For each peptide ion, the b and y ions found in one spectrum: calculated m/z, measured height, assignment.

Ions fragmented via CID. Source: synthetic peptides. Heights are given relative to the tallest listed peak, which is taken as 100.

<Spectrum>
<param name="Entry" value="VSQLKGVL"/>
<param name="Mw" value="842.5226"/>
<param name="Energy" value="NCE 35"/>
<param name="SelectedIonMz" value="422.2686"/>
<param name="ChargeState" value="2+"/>
<masses>132.102 187.108 231.170 288.192 315.166 329.218 356.721 372.734 416.287 428.250 529.371 556.345 613.367 657.429 712.435 744.461</masses>
<heights>23 27 2 4 7 39 18 14 14 8 42 8 7 61 100 28</heights>
<ion>"y1" "b2" "y2" "y3" "b3" "y6²⁺" "b7²⁺" "y7²⁺" "y4" "b4" "y5" "b5" "b6" "y6" "b7" "y7"</ion>
</Spectrum>

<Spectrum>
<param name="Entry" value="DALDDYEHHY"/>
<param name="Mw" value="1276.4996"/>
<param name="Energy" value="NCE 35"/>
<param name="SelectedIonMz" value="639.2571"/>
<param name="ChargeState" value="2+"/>
<masses>187.071 300.155 319.140 374.656 415.182 432.170 456.199 489.683 530.209 546.225 548.720 581.744 585.242 693.273 748.305 822.315 863.332 959.374 978.359 1091.443 1096.433</masses>
<heights>5 9 11 2 9 10 19 19 7 100 22 46 15 3 32 3 45 5 78 14 5</heights>
<ion>"b2" "b3" "y2" "y5²⁺" "b4" "y6²⁺" "y3" "y7²⁺" "b5" "y8²⁺" "b9²⁺" "y9²⁺" "y4" "b6" "y5" "b7" "y6" "b8" "y7" "y8" "b9"</ion>
</Spectrum>

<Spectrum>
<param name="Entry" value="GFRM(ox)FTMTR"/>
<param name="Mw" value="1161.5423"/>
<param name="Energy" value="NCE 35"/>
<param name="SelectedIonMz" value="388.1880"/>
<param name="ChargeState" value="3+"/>
<masses>254.620 276.167 328.155 361.198 378.679 407.207 444.199 479.733 508.255 655.323</masses>
<heights>7 21 29 36 100 100 21 21 36 7</heights>
<ion>"b4²⁺" "y2" "b5²⁺" "b3" "b6²⁺" "y3" "b7²⁺" "y7²⁺" "y4" "y5"</ion>
</Spectrum>

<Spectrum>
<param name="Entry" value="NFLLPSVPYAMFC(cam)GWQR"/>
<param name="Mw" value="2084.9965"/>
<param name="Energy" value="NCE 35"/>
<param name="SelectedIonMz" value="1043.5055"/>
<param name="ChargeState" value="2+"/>
<masses>375.203 488.287 489.257 528.231 546.278 658.289 706.309 707.823 771.440 799.866 853.377 856.408 912.950 984.418 986.484 1055.455 1102.593 1218.518 1233.634 1315.571 1414.640 1501.672 1598.724 1711.808</masses>
<heights>30 19 5 1 2 3 3 1 16 48 8 24 4 6 3 3 2 1 2 100 5 2 84 5</heights>
<ion>"b3" "b4" "y3" "y8²⁺" "y4" "y10²⁺" "y5" "y11²⁺" "b7" "y13²⁺" "y6" "y14²⁺" "y15²⁺" "y7" "y16²⁺" "y8" "b10" "y9" "b11" "y10" "y11" "y12" "y13" "y14"</ion>
</Spectrum>

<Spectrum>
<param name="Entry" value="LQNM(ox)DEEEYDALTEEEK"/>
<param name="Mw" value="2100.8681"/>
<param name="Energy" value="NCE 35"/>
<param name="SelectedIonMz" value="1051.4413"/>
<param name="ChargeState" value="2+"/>
<masses>356.193 405.198 503.228 534.241 618.255 635.288 747.298 748.372 819.409 873.849 876.340 930.870 934.436 994.899 1005.383 1097.500 1168.446 1226.542 1283.473 1354.510 1355.585 1467.594 1484.627 1568.642 1599.654 1697.685 1746.690 1826.727 1860.733 1955.770</masses>
<heights>2 11 4 20 9 93 11 62 56 2 16 100 67 13 20 76 18 62 27 24 47 40 20 7 22 9 7 4 27 4</heights>
<ion>"b3" "y3" "b4" "y4" "b5" "y5" "b6" "y6" "y7" "y14²⁺" "b7" "y15²⁺" "y8" "y16²⁺" "b8" "y9" "b9" "y10" "b10" "b11" "y11" "b12" "y12" "b13" "y13" "b14" "y14" "b15" "y15" "b16"</ion>
</Spectrum>

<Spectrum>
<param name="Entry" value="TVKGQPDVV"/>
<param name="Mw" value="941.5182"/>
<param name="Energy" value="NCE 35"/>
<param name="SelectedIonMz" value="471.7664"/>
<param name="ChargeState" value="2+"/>
<masses>201.123 217.155 329.218 363.693 413.227 429.234 514.298 614.314 726.378 742.409 825.446</masses>
<heights>7 4 4 9 100 24 22 3 16 18 17</heights>
<ion>"b2" "y2" "b3" "b7²⁺" "b8²⁺" "y4" "b5" "y6" "b7" "y7" "b8"</ion>
</Spectrum>

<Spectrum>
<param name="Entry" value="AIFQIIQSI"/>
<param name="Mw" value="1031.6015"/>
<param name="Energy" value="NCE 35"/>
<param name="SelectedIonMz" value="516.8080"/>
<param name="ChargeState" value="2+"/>
<masses>185.128 219.134 332.197 347.193 460.277 573.361 686.424 701.419 814.482 848.488 901.514</masses>
<heights>2 18 6 55 99 100 80 7 35 4 14</heights>
<ion>"b2" "y2" "b3" "y3" "y4" "y5" "b6" "y6" "b7" "y7" "b8"</ion>
</Spectrum>

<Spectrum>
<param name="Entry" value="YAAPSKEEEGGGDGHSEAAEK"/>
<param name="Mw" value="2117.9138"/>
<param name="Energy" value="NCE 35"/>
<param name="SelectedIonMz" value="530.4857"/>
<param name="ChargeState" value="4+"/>
<masses>235.108 306.145 414.696 415.178 472.209 503.230 557.742 572.915 605.266 628.945 646.276 652.624</masses>
<heights>12 5 4 1 9 2 5 2 76 100 1 9</heights>
<ion>"b2" "b3" "y8²⁺" "y13³⁺" "y9²⁺" "b9²⁺" "y12²⁺" "y17³⁺" "y18³⁺" "y19³⁺" "b13²⁺" "y20³⁺"</ion>
</Spectrum>

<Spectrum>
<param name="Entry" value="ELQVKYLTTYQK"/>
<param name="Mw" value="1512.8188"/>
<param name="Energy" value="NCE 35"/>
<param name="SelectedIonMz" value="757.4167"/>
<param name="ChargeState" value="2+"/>
<masses>243.134 275.171 371.193 381.213 438.235 458.742 470.261 488.279 522.790 539.282 572.324 598.356 620.335 636.353 640.330 684.364 692.895 761.419 874.503 916.477 975.551 1044.572 1076.599 1143.641 1239.662 1271.699 1367.721</masses>
<heights>2 6 25 2 11 3 10 1 6 30 6 6 4 30 49 9 45 2 15 100 9 70 6 36 35 9 11</heights>
<ion>"b2" "y2" "b3" "b6²⁺" "y3" "y7²⁺" "b4" "b8²⁺" "y8²⁺" "y4" "y9²⁺" "b5" "b10²⁺" "y10²⁺" "y5" "b11²⁺" "y11²⁺" "b6" "b7" "y7" "b8" "y8" "b9" "y9" "b10" "y10" "b11"</ion>
</Spectrum>

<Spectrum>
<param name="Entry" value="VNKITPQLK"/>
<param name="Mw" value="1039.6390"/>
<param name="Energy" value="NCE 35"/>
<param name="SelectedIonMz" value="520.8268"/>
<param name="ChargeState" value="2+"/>
<masses>214.119 243.158 260.197 342.214 388.255 414.271 447.774 455.298 471.293 485.308 556.345 586.356 653.398 699.440 781.457 827.535 894.541</masses>
<heights>14 12 7 19 5 74 5 48 55 64 17 81 5 100 5 36 33</heights>
<ion>"b2" "y4²⁺" "y2" "b3" "y3" "y7²⁺" "b8²⁺" "b4" "y8²⁺" "y4" "b5" "y5" "b6" "y6" "b7" "y7" "b8"</ion>
</Spectrum>

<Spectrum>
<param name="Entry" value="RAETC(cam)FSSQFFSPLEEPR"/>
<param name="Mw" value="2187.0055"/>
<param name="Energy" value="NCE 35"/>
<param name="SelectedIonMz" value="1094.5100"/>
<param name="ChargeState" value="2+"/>
<masses>357.188 401.214 458.236 530.257 534.232 561.285 607.767 618.266 625.314 643.341 681.301 724.817 740.394 765.335 773.343 785.880 827.426 829.885 852.367 865.896 894.406 916.420 939.399 974.494 1007.454 1016.459 1067.458 1121.563 1214.526 1249.621 1336.653 1361.594 1423.685 1448.626 1570.754 1658.763 1730.784 1787.806 1831.832 1916.848 1960.875</masses>
<heights>8 16 3 4 3 1 3 3 1 4 4 5 32 12 1 3 22 4 14 3 8 8 7 11 4 4 25 18 17 7 17 28 12 49 11 12 5 59 13 100 5</heights>
<ion>"b3" "y3" "b4" "y4" "b9²⁺" "y9²⁺" "b10²⁺" "b5" "y10²⁺" "y5" "b11²⁺" "b12²⁺" "y6" "b6" "b13²⁺" "y13²⁺" "y7" "b14²⁺" "b7" "y14²⁺" "b15²⁺" "y15²⁺" "b8" "y8" "b17²⁺" "y17²⁺" "b9" "y9" "b10" "y10" "y11" "b11" "y12" "b12" "y13" "b14" "y14" "b15" "y15" "b16" "y16"</ion>
</Spectrum>

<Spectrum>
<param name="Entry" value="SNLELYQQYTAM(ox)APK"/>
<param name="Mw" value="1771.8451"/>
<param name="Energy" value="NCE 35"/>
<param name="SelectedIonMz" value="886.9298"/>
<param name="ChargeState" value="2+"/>
<masses>315.166 399.197 444.209 462.238 463.226 533.275 557.293 634.323 665.329 720.356 786.392 797.386 843.414 848.415 925.445 976.473 1053.503 1139.537 1216.567 1240.584 1311.622 1329.651 1458.657 1529.694 1626.747</masses>
<heights>35 4 11 21 4 30 23 100 2 25 22 51 4 24 62 24 84 48 96 21 15 47 58 45 3</heights>
<ion>"b3" "y7²⁺" "b4" "y4" "y8²⁺" "y5" "b5" "y6" "y11²⁺" "b6" "y13²⁺" "y7" "y14²⁺" "b7" "y8" "b8" "y9" "b9" "y10" "b10" "b11" "y11" "b12" "b13" "b14"</ion>
</Spectrum>